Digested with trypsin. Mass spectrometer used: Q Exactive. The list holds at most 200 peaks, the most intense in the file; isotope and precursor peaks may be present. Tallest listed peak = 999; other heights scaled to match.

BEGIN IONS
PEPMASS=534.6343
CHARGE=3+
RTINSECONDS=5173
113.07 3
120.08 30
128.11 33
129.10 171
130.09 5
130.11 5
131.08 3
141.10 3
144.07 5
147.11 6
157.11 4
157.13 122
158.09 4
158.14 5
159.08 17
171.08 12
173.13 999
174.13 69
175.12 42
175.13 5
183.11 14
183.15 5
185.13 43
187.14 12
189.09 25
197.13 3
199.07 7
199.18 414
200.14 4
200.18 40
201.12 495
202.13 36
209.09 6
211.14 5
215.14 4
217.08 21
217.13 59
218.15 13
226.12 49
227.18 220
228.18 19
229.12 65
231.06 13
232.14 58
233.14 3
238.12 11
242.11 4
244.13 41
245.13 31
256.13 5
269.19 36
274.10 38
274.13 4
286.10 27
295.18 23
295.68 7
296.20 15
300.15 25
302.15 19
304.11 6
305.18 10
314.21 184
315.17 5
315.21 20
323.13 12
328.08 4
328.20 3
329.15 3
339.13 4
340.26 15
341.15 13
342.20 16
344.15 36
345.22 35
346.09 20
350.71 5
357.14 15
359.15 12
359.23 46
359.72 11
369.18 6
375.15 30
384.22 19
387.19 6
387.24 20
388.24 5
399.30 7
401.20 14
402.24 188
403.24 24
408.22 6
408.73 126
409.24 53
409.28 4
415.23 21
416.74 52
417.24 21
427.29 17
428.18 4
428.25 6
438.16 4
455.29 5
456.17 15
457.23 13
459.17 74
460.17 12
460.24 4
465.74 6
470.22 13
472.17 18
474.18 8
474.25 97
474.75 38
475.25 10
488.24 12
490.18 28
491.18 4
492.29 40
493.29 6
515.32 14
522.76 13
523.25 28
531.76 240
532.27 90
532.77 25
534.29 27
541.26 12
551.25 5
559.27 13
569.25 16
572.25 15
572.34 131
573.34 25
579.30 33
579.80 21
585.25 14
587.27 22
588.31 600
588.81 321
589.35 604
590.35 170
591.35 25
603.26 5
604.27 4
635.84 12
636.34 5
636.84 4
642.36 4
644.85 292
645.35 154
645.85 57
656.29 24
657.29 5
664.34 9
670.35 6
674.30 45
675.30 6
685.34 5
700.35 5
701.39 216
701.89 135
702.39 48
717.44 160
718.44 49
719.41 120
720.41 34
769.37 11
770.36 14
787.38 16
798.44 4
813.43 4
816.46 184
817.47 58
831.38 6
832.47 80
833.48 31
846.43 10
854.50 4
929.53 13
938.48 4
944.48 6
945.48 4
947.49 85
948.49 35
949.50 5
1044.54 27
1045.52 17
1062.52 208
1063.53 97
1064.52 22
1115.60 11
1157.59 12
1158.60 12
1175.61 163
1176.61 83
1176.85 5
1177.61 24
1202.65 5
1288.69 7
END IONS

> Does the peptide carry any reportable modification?
None.

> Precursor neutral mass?
1600.881 Da [(m/z − 1.00728) × 3].

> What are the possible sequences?
SLLILDDDKPFLGR
Confidence: high

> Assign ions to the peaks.
120.08 imm F
157.11 y1-H2O
158.09 y1-NH3
173.13 a2
174.13 a2 isotope
175.12 y1
183.11 b2-H2O
199.18 internal-LL-CO
200.18 internal-LL-CO isotope
201.12 b2
202.13 b2 isotope
217.13 internal-PF-CO
227.18 internal-LL
228.18 internal-LL isotope
229.12 internal-LD
231.06 internal-DD
232.14 y2
233.14 y2 isotope
244.13 internal-DK
245.13 internal-PF
295.18 y5 2+
295.68 y5 2+ isotope
296.20 b3-H2O
314.21 b3
315.21 b3 isotope
328.20 y3-NH3
340.26 internal-LLI
342.20 internal-ILD
344.15 internal-LDD
345.22 y3
346.09 internal-DDD
350.71 y6-NH3 2+
359.15 internal-DDK
359.23 y6 2+
359.72 y6 2+ isotope
399.30 a4
408.22 y7-NH3 2+
409.28 b4-H2O
415.23 internal-PFLG
416.74 y7 2+
417.24 y7 2+ isotope
427.29 b4
455.29 internal-LILD
457.23 internal-ILDD
459.17 internal-LDDD
460.17 internal-LDDD isotope
474.18 internal-DDDK
474.25 y8 2+
474.75 y8 2+ isotope
475.25 y8 2+ 2nd isotope
492.29 y4
493.29 y4 isotope
522.76 y9-H2O 2+
523.25 y9-NH3 2+
531.76 y9 2+
532.27 y9 2+ isotope
532.77 y9 2+ 2nd isotope
579.30 y10-H2O 2+
579.80 y10-H2O 2+ isotope
588.31 y10 2+
588.81 y10 2+ isotope
589.35 y5
590.35 y5 isotope
591.35 y5 2nd isotope
635.84 y11-H2O 2+
636.34 y11-H2O 2+ isotope
636.84 y11-H2O 2+ 2nd isotope
644.85 y11 2+
645.35 y11 2+ isotope
645.85 y11 2+ 2nd isotope
701.39 y12 2+
701.89 y12 2+ isotope
702.39 y12 2+ 2nd isotope
717.44 y6
718.44 y6 isotope
832.47 y7
833.48 y7 isotope
947.49 y8
948.49 y8 isotope
949.50 y8 2nd isotope
1062.52 y9
1063.53 y9 isotope
1157.59 y10-H2O
1158.60 y10-H2O isotope
1175.61 y10
1176.61 y10 isotope
1177.61 y10 2nd isotope
1288.69 y11
Likely also present: ALDTSADIPFGLPSAK, 3+, precursor 534.95. Ions: y1 147.11, b2 185.13, y2 218.15, b3 300.15, y3 305.18, b4 401.20, y4 402.24, b5 488.24, y5 515.32, b6 559.27, y6 572.34, b7 674.30, y7 719.41, b8 787.38, y8 816.46